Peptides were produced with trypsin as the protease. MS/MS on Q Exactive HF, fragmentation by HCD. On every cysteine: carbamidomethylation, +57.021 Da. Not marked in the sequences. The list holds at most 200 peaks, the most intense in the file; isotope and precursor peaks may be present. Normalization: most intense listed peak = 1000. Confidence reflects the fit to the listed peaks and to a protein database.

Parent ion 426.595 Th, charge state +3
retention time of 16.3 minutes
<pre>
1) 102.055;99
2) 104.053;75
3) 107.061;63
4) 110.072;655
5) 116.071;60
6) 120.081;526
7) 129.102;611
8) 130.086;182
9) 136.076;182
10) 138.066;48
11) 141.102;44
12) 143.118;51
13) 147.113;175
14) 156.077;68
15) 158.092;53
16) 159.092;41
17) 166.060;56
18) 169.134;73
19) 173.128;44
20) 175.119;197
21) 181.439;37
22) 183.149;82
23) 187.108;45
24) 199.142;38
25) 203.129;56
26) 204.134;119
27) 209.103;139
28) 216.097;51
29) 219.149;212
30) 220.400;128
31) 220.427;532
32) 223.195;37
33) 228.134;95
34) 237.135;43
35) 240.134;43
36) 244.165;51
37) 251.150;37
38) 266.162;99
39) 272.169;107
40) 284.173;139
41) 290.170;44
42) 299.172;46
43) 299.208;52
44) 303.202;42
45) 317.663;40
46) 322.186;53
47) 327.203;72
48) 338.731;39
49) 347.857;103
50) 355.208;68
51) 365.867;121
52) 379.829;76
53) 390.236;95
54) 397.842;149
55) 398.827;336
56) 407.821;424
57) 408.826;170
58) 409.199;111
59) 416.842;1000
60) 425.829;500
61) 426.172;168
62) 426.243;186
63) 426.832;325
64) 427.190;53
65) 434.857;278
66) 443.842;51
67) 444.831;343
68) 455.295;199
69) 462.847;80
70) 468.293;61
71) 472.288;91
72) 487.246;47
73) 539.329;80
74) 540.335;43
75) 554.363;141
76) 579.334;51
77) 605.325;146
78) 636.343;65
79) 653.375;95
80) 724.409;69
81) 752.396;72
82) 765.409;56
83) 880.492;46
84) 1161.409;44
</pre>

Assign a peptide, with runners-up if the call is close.
KVVAGVANALAHK (firm)

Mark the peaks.
imm H = 110.072; y1-H2O = 129.102; y1-NH3 = 130.086; y1 = 147.113; b5-H2O^2 = 219.149; internal VAG = 228.134; y2-H2O = 266.162; y2 = 284.173; internal NAL = 299.172; internal LAH = 322.186; internal VVAG = 327.203; y3 = 355.208; b5 = 455.295; y4 = 468.293; y5 = 539.329; y5 M+1 = 540.335; b6 = 554.363; y6-NH3 = 636.343; y6 = 653.375; y7 = 724.409; y9 = 880.492

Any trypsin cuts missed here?
Yes: after K1 (1 in all).

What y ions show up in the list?
y1, y2, y3, y4, y5, y6, y7 and y9.

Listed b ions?
b5 and b6.